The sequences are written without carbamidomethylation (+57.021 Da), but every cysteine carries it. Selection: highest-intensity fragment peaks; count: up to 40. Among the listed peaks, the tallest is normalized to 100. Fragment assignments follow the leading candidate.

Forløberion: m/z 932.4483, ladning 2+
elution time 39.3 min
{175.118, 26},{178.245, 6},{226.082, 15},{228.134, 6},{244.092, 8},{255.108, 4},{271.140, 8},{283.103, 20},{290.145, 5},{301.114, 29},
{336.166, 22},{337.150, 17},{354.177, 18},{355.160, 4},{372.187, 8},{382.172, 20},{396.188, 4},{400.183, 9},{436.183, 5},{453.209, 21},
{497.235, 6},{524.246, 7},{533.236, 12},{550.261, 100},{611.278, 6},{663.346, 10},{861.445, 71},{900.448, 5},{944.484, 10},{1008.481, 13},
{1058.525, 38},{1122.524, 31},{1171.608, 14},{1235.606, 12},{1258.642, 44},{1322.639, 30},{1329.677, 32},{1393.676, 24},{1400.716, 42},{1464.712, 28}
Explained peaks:
  175.118 y1 +R
  290.145 y2 +D
  453.209 y3 +Y
  550.261 y4 +P
  663.346 y5 +L
  861.445 y7 +PT
  1008.481 y8 +M(ox)
  1122.524 y9 +N
  1235.606 y10 +I
  1322.639 y11 +S
  1393.676 y12 +A
  1464.712 y13 +A
  244.092 b2 +EN
  301.114 b3 +G
  400.183 b4 +V
  436.183 y3-NH3
  533.236 y4-NH3
  944.484 y8-CH4SO
  1058.525 y9-CH4SO
  1171.608 y10-CH4SO
  1258.642 y11-CH4SO
  1329.677 y12-CH4SO
  1400.716 y13-CH4SO
  226.082 b2-H2O
  283.103 b3-H2O
  382.172 b4-H2O
  524.246 b6-H2O
  611.278 b7-H2O
  372.187 a4
  900.448 precursor-CH4SO^2+
  228.134 internal IN
  271.140 internal NGV
Match: ENGVAASINM(ox)PTLPYDR
Reliability: 0.99
Molecular formula: C79H126N22O28S; Calculated monoisotopic mass: 1862.8833 Da; Error: -0.7 ppm; Intensity explained: 90%; Cleavages seen: 14 of 16; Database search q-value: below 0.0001; Protein's organism: Prevotella intermedia

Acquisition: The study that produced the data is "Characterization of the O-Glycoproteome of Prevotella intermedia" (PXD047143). organism=Prevotella intermedia ATCC 25611 = DSM 20706. Protein cleavage by trypsin. Instrument for these spectra: Orbitrap Fusion Lumos.